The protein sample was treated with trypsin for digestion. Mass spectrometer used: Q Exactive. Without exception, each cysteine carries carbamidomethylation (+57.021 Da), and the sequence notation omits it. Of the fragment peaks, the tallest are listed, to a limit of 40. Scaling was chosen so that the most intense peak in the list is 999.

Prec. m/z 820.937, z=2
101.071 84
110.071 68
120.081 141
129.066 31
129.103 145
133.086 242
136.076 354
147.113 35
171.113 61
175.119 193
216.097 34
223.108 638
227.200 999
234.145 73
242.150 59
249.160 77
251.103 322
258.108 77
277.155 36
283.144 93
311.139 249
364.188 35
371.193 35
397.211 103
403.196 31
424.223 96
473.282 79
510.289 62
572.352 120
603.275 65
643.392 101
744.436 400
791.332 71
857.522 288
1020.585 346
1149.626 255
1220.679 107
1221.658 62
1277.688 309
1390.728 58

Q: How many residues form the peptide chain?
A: The peptide is 15 residues long.

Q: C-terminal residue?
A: R = arginine.

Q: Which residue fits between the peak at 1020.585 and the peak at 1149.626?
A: Observed 129.041, residue mass 129.043, matched to glutamate (E).

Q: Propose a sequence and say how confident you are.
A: SYLGAEYITAVANLR
Estimated confidence: 99%
Lower-ranked matches: none

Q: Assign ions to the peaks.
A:
101.071 int(GA-CO)
129.066 int(GA)
136.076 imm(Y)
171.113 int(LG)
175.119 y(1)+
223.108 a(2)+
242.150 int(LGA)
249.160 int(YL-CO)
251.103 b(2)+
258.108 int(GAE)
277.155 int(YL)
364.188 b(3)+
371.193 int(LGAE)
403.196 b(4)-H2O+
473.282 y(4)+
572.352 y(5)+
603.275 b(6)-H2O+
643.392 y(6)+
744.436 y(7)+
857.522 y(8)+
1020.585 y(9)+
1149.626 y(10)+
1277.688 y(12)+

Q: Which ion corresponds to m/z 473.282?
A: That peak, m/z 473.282, is y(4)+: the last 4 residues (ANLR), charge 1+.